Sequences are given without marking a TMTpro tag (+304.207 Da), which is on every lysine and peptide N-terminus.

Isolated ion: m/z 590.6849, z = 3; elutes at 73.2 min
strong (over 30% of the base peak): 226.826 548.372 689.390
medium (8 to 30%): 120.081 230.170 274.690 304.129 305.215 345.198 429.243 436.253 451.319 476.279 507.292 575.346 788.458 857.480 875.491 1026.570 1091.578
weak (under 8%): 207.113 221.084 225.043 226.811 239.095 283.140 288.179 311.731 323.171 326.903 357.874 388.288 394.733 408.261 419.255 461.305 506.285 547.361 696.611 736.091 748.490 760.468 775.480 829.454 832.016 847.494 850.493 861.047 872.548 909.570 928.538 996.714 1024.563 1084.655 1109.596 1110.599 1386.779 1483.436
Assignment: NGVNVSFSIPK
Confidence: confident, 99%
PTMs: only the fixed ones | Molecular formula: C68[13C]14H134N16[15N]4O22 | Theoretical neutral mass: 1769.0333 Da | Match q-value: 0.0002 | Neutral mass: 1769.033 Da
Peak identities: 451.319 [y1], 548.372 [y2], 274.690 [y2^2], 748.490 [y4], 419.255 [b1], 476.279 [b2], 575.346 [b3], 689.390 [b4], 788.458 [b5], 875.491 [b6], 1109.596 [b8], 857.480 [b6-H2O], 1091.578 [b8-H2O], 760.468 [a5], 847.494 [a6], 120.081 [immonium F], 305.215 [intact tag], 1110.599 [b8+i]

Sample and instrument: Enzymatic digestion was performed using trypsin. Source instrument: Orbitrap Fusion Lumos.